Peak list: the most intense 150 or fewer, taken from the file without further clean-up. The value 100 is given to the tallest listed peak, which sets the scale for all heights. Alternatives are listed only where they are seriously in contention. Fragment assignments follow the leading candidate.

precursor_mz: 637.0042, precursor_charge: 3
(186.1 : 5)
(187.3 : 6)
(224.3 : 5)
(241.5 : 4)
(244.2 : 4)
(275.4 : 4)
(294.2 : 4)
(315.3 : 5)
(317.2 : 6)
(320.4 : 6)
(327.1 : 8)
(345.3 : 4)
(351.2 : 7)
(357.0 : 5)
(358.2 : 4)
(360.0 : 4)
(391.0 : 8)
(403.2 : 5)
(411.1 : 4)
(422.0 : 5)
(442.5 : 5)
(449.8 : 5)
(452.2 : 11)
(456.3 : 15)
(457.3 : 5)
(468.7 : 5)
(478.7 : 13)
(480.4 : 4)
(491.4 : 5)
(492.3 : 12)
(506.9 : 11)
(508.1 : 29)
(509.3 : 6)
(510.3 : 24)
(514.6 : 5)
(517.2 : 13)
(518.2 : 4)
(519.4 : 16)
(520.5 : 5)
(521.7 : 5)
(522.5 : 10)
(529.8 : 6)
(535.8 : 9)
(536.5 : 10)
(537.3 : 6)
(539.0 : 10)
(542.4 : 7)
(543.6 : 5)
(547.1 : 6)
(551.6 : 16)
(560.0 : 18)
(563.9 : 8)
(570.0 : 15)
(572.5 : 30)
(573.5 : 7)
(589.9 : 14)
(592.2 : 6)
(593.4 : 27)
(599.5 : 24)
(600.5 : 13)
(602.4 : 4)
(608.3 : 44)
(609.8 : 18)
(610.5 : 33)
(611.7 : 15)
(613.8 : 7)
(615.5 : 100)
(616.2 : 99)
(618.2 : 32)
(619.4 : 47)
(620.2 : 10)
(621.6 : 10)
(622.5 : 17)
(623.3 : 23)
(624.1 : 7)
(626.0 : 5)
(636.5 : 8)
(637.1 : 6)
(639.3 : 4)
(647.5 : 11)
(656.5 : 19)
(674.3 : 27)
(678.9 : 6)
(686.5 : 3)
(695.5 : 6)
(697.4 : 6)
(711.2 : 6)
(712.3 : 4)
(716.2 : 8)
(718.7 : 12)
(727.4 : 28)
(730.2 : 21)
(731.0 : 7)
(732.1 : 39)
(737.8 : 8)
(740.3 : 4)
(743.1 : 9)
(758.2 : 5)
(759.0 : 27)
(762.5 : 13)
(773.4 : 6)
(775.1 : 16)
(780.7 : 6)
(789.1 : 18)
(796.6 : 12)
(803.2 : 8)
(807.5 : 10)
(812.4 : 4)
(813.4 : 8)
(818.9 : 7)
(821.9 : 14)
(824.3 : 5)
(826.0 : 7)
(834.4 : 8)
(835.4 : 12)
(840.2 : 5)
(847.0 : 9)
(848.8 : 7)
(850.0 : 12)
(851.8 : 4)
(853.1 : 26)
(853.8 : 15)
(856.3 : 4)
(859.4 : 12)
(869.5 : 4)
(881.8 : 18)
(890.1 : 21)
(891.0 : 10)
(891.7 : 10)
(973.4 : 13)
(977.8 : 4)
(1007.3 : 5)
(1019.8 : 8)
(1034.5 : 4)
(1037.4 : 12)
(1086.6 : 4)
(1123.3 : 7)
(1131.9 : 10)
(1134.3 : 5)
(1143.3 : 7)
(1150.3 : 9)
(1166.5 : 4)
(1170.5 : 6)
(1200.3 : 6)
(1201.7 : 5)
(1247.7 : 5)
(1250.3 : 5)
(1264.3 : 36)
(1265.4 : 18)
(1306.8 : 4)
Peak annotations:
b3: 357.0
b9^2: 519.4
y11^2: 618.2
y13^2: 727.4
b13^2: 732.1
y7: 759.0
b7: 775.1
b14^2: 789.1
b15^2: 853.1
b16^2: 881.8
b8: 890.1
b8 iso1: 891.0
y10: 1134.3
b10: 1150.3
b11: 1264.3
b11 iso1: 1265.4
Top candidate: SRLVSMTDM[Oxidation]LNKALEGK
Probability correct: 0.98
Next best: none
Precursor mass error: +5.2 ppm | Bond coverage: 12 of 16 | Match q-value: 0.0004 | Measured neutral mass: 1907.991 Da | Order taken from the database: S1-L3, S5-M6, K12-A13

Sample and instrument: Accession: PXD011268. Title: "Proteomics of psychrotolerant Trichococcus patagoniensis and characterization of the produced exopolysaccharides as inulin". The sample was obtained from Trichococcus patagoniensis. Sample conditions: strain: DSM 18806T; material: cells; treatment: growth at 30 °C; extract: French press lysate, in-gel tryptic digest; fraction: gel slice c. Digest: trypsin. Measured on LTQ Orbitrap (CID). Low-resolution MS/MS; allow 0.5 m/z on fragment masses.